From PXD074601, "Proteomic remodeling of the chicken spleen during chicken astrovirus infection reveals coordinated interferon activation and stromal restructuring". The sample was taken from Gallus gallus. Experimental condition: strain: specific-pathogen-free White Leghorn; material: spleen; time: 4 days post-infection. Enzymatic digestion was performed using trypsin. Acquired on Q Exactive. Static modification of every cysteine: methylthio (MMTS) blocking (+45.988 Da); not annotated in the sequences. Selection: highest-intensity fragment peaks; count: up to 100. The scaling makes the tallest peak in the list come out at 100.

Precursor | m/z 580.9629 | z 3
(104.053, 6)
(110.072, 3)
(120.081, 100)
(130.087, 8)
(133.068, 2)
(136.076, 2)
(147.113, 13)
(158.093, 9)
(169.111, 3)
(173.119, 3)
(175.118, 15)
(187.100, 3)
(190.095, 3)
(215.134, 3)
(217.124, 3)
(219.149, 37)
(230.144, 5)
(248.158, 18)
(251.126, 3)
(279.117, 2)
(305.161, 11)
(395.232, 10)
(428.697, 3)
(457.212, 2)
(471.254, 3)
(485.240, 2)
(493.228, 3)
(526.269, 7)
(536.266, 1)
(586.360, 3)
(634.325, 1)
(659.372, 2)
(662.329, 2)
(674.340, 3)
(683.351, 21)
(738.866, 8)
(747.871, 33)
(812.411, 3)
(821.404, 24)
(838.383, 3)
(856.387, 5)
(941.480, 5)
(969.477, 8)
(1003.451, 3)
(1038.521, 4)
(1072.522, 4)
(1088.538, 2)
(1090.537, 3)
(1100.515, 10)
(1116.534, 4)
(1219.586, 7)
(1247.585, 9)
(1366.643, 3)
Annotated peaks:
  104.053 immonium M
  120.081 immonium F
  130.087 y1-NH3
  147.113 y1
  219.149 a2
  248.158 y2
  279.117 internal MF
  395.232 y3
  457.212 internal EGNR
  526.269 y4
  674.340 y12-H2O^2
  683.351 y12^2
  738.866 y13-H2O^2
  747.871 y13^2
  812.411 y14-H2O^2
  821.404 y14^2
  941.480 y8
  1038.521 y9
ID: VFEGNRPTNSIMFTK, high, 99%
Modifications: none
Mass error: +0.2 ppm
Explained intensity: 67%
Backbone bonds with an ion: 9 of 14
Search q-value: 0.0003
Precursor neutral mass: 1739.867 Da
Order not shown by the fragments: G4-R6, T8-I11